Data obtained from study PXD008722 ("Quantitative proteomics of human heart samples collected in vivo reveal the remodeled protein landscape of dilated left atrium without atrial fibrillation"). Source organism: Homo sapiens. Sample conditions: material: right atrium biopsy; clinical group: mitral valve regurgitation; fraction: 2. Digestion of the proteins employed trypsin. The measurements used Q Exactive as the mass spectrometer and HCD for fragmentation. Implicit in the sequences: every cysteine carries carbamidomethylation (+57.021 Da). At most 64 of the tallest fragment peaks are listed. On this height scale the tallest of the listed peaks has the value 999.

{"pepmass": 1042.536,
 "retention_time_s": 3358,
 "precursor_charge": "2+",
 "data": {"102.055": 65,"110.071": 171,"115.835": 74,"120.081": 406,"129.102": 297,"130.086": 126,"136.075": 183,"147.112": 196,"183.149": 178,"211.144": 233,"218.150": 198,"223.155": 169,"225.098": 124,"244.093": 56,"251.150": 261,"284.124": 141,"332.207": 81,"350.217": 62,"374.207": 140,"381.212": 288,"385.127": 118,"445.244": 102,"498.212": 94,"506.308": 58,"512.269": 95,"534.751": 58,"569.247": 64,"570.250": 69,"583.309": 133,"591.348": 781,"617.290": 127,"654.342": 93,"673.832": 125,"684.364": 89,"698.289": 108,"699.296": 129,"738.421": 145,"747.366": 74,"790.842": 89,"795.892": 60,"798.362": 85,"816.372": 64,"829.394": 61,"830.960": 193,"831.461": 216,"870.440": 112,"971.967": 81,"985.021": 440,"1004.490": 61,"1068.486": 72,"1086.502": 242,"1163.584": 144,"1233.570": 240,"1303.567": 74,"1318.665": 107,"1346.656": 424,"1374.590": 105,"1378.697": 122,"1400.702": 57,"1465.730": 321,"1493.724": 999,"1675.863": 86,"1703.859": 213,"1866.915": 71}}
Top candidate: DGLRLEGESEFLFPLYAK
How sure: high, 99%
Modified residues: none | Molecular formula: C97H146N22O29 | Intensity explained: 67% | Cleavages seen: 10 of 17 | Organism: Homo sapiens | Precursor neutral mass: 2083.057 Da | Stretches of unproven order: G2-E6, G7-E10
Peak annotations:
mz,ion
102.055,immonium E
120.081,immonium F
129.102,y1-H2O
130.086,y1-NH3
136.075,immonium Y
147.112,y1
183.149,int. PL-CO
211.144,int. PL
218.150,y2
374.207,int. PLY
381.212,y3
445.244,int. PLYA
534.751,b10-H2O^2+
591.348,y5
617.290,b11^2+
673.832,b12^2+
684.364,b6
738.421,y6
747.366,b13^2+
795.892,b14^2+
985.021,y17^2+
1068.486,b10-H2O
1086.502,b10
1233.570,b11
1318.665,a12
1346.656,b12
1400.702,y12
1465.730,a13
1493.724,b13
1675.863,a15
1703.859,b15
1866.915,b16